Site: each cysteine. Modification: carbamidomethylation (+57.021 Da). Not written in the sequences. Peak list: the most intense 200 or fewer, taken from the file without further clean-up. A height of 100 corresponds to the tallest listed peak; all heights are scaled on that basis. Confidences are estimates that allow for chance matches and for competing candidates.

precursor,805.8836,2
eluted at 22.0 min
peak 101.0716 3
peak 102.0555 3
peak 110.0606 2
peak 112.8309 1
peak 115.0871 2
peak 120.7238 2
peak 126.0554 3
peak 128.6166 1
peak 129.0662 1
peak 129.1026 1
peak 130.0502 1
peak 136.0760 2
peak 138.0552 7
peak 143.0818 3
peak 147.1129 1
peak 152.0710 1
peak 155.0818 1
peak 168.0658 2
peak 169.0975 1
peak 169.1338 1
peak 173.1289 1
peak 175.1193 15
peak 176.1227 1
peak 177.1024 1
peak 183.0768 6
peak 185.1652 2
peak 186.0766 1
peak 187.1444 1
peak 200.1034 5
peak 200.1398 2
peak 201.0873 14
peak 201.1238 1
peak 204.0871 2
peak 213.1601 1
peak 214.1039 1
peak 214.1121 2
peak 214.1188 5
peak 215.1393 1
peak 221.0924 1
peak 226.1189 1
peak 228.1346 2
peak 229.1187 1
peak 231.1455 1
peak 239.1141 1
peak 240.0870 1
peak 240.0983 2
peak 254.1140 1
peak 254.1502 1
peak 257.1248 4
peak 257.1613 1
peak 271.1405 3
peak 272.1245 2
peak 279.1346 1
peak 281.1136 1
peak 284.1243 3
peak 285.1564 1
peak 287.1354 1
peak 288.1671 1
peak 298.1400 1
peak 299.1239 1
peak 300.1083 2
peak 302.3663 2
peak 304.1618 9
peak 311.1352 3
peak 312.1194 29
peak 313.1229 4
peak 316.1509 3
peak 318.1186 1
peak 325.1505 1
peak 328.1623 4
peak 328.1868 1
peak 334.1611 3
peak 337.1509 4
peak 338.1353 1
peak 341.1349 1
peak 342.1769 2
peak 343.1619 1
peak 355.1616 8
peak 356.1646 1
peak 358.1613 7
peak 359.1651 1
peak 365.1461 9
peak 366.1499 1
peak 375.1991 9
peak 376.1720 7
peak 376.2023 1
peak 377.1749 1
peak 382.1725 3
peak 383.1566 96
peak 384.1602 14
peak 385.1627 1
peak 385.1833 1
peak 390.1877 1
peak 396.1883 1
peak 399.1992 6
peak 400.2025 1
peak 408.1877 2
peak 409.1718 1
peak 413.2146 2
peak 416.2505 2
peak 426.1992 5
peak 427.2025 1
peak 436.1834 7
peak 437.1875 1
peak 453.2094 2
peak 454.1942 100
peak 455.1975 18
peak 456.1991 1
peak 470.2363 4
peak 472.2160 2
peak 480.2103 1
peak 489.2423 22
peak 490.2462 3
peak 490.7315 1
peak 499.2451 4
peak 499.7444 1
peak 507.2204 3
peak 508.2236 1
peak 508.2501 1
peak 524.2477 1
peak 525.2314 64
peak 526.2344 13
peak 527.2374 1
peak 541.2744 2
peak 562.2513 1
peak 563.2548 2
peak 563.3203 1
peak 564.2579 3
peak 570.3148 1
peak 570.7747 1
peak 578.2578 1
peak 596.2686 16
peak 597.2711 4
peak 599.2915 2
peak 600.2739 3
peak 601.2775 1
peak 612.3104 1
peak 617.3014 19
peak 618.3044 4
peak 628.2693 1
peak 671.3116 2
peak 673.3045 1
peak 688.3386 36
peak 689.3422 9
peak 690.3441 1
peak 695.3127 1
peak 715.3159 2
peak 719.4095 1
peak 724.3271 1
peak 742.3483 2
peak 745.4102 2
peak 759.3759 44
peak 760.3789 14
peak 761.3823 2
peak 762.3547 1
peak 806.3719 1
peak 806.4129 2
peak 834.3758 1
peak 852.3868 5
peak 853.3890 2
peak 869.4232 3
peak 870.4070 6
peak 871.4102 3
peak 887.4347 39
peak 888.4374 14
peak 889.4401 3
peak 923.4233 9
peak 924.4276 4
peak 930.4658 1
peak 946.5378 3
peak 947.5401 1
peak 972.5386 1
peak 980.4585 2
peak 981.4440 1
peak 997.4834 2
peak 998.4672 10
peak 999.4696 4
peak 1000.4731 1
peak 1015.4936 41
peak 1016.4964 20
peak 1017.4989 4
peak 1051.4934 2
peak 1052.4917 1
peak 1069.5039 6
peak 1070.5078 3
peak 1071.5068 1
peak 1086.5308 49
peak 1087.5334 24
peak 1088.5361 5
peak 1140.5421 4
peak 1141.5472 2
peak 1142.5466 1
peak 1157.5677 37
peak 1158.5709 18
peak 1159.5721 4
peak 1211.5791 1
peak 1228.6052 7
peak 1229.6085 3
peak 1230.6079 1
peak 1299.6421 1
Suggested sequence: [-17.0265]-QAEAAAAQQAAQNAER
Reliability: 99%
Modifications: cyclisation to pyroglutamate on the N-terminus
Elemental formula: C64H103N23O26
Theoretical neutral mass: 1609.7445 Da
Precursor mass error: +5.1 ppm
Share of listed intensity explained: 87%
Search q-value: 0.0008
Order not shown by the fragments: Q1-A2
Fragment matches: y1+ at 175.1193 | y2+ at 304.1618 | y3+ at 375.1991 | y4+ at 489.2423 | y5+ at 617.3014 | y6+ at 688.3386 | y7+ at 759.3759 | y8+ at 887.4347 | y9+ at 1015.4936 | y9++ at 508.2501 | y10+ at 1086.5308 | y11+ at 1157.5677 | y12+ at 1228.6052 | y13+ at 1299.6421 | b2+ at 183.0768 | b3+ at 312.1194 | b4+ at 383.1566 | b5+ at 454.1942 | b6+ at 525.2314 | b7+ at 596.2686 | b8+ at 724.3271 | b9+ at 852.3868 | b10+ at 923.4233 | y2-NH3+ at 287.1354 | y4-NH3+ at 472.2160 | y5-H2O+ at 599.2915 | y5-NH3+ at 600.2739 | y6-NH3+ at 671.3116 | y7-NH3+ at 742.3483 | y8-H2O+ at 869.4232 | y8-NH3+ at 870.4070 | y9-H2O+ at 997.4834 | y9-NH3+ at 998.4672 | y9-H2O++ at 499.2451 | y10-NH3+ at 1069.5039 | y11-NH3+ at 1140.5421 | y11-NH3++ at 570.7747 | y12-NH3+ at 1211.5791 | b4-H2O+ at 365.1461 | b5-H2O+ at 436.1834 | b6-H2O+ at 507.2204 | b7-H2O+ at 578.2578 | b9-H2O+ at 834.3758 | a2+ at 155.0818 | a3+ at 284.1243 | a4+ at 355.1616 | a5+ at 426.1992 | int. AA-CO at 115.0871 | int. AA at 143.0818 | int. AQ at 200.1034 | int. AE at 201.0873 | int. AAA at 214.1188 | int. AEA-H2O at 254.1140 | int. QQ at 257.1248 | int. AAQ at 271.1405 | int. AEA at 272.1245 | int. AAAA at 285.1564 | int. AQQ at 328.1623 | int. AAAQ at 342.1769 | int. AEAA at 343.1619 | int. AAQN at 385.1833 | int. AAQQ at 399.1992 | Imm-Q at 101.0716 | Imm-E at 102.0555 | y1+ M+1 at 176.1227 | b3+ M+1 at 313.1229 | a4+ M+1 at 356.1646 | b4-H2O+ M+1 at 366.1499 | y3+ M+1 at 376.2023 | b4+ M+1 at 384.1602 | b4+ M+2 at 385.1627 | int. AAQQ M+1 at 400.2025 | a5+ M+1 at 427.2025 | b5-H2O+ M+1 at 437.1875 | b5+ M+1 at 455.1975 | b5+ M+2 at 456.1991 | y4+ M+1 at 490.2462 | y9-H2O++ M+1 at 499.7444 | b6-H2O+ M+1 at 508.2236 | b6+ M+1 at 526.2344 | b6+ M+2 at 527.2374 | b7+ M+1 at 597.2711 | y5-NH3+ M+1 at 601.2775 | y5+ M+1 at 618.3044 | y6+ M+1 at 689.3422 | y6+ M+2 at 690.3441 | y7+ M+1 at 760.3789 | y7+ M+2 at 761.3823 | b9+ M+1 at 853.3890 | y8-NH3+ M+1 at 871.4102 | y8+ M+1 at 888.4374 | y8+ M+2 at 889.4401 | b10+ M+1 at 924.4276 | y9-NH3+ M+1 at 999.4696 | y9-NH3+ M+2 at 1000.4731 | y9+ M+1 at 1016.4964 | y9+ M+2 at 1017.4989 | y10-NH3+ M+1 at 1070.5078 | y10-NH3+ M+2 at 1071.5068 | y10+ M+1 at 1087.5334 | y10+ M+2 at 1088.5361 | y11-NH3+ M+1 at 1141.5472 | y11-NH3+ M+2 at 1142.5466 | y11+ M+1 at 1158.5709 | y11+ M+2 at 1159.5721 | y12+ M+1 at 1229.6085 | y12+ M+2 at 1230.6079

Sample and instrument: Species of origin: Legionella pneumophila. The protease used was trypsin. Tandem mass spectra were obtained on Q Exactive by means of HCD fragmentation.